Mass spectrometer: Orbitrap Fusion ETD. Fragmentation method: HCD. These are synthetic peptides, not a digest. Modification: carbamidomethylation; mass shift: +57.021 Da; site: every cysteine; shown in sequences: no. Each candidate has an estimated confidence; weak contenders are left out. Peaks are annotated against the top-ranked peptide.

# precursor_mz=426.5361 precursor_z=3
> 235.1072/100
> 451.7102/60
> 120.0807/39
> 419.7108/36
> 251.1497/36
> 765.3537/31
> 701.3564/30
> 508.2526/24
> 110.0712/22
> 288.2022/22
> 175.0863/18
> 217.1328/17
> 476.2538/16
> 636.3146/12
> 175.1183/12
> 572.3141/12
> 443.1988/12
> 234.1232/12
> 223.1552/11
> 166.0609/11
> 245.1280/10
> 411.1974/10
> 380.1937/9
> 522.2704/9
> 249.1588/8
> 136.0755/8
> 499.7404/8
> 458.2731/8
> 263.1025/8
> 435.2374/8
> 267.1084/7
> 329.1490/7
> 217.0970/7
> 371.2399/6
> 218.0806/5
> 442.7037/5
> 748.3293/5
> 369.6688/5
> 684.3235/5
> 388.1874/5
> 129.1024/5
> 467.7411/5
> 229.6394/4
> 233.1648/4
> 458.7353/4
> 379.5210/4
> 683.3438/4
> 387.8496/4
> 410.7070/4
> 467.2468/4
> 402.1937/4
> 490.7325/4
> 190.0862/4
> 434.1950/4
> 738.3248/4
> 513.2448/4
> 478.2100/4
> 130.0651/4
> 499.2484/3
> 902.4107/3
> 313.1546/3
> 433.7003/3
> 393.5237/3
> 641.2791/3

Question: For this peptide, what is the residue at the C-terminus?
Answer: R, arginine.

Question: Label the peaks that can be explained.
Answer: {"y_1 +R": 175.1183, "y_2 +L": 288.2022, "y_3 +M(+15.99)": 435.2374, "y_4 +S": 522.2704, "y_5 +N": 636.3146, "y_6 +E": 765.3537, "y_7 +H": 902.4107, "y_7(2+)": 451.7102, "y_8(2+) +L": 508.2526, "y_9(3+) +F": 388.1874, "b_2 +DF": 263.1025, "b_4 +LH": 513.2448, "y_3-CH4SO": 371.2399, "y_4-CH4SO": 458.2731, "y_5-CH4SO": 572.3141, "y_6-CH4SO": 701.3564, "y_6-NH3": 748.3293, "y_7-CH4SO(2+)": 419.7108, "y_7-H2O(2+)": 442.7037, "y_7-NH3(2+)": 443.1988, "y_8-CH4SO(2+)": 476.2538, "y_8-H2O(2+)": 499.2484, "y_8-NH3(2+)": 499.7404, "b_6-H2O": 738.3248, "a_2": 235.1072, "internal-LH-CO": 223.1552, "internal-LH": 251.1497, "internal-HE": 267.1084, "internal-LHE": 380.1937, "imm(H)": 110.0712, "imm(F)": 120.0807}

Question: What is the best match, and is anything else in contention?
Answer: DFLHENSM(+15.99)LR
Estimated confidence: confident